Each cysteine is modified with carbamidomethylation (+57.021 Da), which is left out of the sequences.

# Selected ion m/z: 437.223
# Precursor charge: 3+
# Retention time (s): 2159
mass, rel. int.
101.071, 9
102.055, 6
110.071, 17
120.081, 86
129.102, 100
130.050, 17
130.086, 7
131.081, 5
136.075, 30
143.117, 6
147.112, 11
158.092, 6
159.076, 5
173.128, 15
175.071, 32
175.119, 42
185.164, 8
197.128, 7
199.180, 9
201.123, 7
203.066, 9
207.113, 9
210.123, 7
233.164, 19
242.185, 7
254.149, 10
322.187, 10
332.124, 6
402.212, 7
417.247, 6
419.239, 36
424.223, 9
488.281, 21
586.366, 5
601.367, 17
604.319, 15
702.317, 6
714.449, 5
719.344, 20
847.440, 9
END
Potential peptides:
* DSFLKDGQPFR, 99%
PTMs: none; Molecular formula: C59H88N16O18; Monoisotopic mass: 1308.6463 Da; Observed mass: 1308.647 Da
Ion assignments: imm Q = 101.071 | imm F = 120.081 | y1-NH3 = 158.092 | a2 = 175.071 | y1 = 175.119 | b2 = 203.066 | y3 2+ = 210.123 | internal LK = 242.185 | y2 = 322.187 | b3-H2O = 332.124 | y3-NH3 = 402.212 | y3 = 419.239 | y7 2+ = 424.223 | y5 = 604.319 | y6-NH3 = 702.317 | y6 = 719.344 | y7 = 847.440
Likely co-fragmented peptide: GTLLALER, charge 2, m/z 436.76; its peaks: b2 = 159.076 | y3 = 417.247 | y4 = 488.281 | y5 = 601.367 | y6 = 714.449

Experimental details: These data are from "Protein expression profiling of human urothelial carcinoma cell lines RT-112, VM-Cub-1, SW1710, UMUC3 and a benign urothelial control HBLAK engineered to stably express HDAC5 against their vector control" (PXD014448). The sample is from Homo sapiens. Conditions of this sample: strain: HBLAK; material: cultured cells; genotype: empty vector control; health: benign urothelial; medium: CnT-Prime epithelial culture medium. For digestion, trypsin was used. Setup: Q Exactive, HCD.